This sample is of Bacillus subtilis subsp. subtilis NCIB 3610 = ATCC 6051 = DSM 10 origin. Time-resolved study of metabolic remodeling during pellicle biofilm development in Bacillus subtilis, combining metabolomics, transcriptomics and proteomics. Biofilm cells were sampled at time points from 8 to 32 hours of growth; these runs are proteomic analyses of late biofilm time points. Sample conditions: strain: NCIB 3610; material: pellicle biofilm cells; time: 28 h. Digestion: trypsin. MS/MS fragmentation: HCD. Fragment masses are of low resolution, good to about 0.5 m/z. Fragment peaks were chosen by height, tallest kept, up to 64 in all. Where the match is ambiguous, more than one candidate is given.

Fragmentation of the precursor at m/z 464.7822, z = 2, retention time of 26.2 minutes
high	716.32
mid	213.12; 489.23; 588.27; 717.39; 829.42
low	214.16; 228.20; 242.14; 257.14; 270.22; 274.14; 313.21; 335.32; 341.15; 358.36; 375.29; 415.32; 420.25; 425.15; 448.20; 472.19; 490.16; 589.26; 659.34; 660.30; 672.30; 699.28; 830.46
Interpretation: VLGAVNTVR (prob. 0.50) or VIGAVNTVR (prob. 0.50)
I/L variants: identical fragment masses.
Peak identities (first sequence): 213.12 is b2; 242.14 is a3; 270.22 is b3; 274.14 is y2; 313.21 is a4; 341.15 is b4; 375.29 is y3; 415.32 is y8^2+; 472.19 is y4-NH3; 489.23 is y4; 490.16 is y4 isotope; 588.27 is y5; 589.26 is y5 isotope; 659.34 is y6; 660.30 is y6 isotope; 699.28 is y7-NH3; 716.32 is y7; 717.39 is y7 isotope; 829.42 is y8; 830.46 is y8 isotope